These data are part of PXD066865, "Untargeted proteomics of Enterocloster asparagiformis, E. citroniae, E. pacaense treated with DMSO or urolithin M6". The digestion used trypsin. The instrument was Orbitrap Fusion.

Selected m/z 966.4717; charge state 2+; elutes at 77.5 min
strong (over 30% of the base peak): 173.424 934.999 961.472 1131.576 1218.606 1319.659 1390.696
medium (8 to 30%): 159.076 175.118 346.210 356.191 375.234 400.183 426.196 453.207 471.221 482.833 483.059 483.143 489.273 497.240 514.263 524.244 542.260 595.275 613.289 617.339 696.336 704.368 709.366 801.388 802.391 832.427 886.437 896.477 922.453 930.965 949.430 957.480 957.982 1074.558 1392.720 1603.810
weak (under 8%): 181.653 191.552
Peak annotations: 175.118 [y1] | 375.234 [y3] | 489.273 [y4] | 617.339 [y5] | 704.368 [y6] | 832.427 [y7] | 961.472 [y8] | 1074.558 [y9] | 1131.576 [y10] | 1218.606 [y11] | 1319.659 [y12] | 1390.696 [y13] | 1603.810 [y16] | 802.391 [y16²⁺] | 930.965 [y19²⁺] | 542.260 [b7] | 613.289 [b8] | 801.388 [b10] | 886.437 [y18-H2O²⁺] | 922.453 [y19-NH3²⁺] | 524.244 [b7-H2O] | 595.275 [b8-H2O] | 696.336 [b9-H2O] | 514.263 [a7] | 957.480 [precursor-H2O²⁺]
Best match: AAN(+0.98)AGGVATSGLEQSQNSLR
Conf.: 95%
Other possibilities: none in contention
Modified residues: deamidation on N3 | Calculated monoisotopic mass: 1930.9344 Da | Neutral mass: 1930.929 Da | Residues the ladder does not order: A2-A4, G5-V7, S18-L19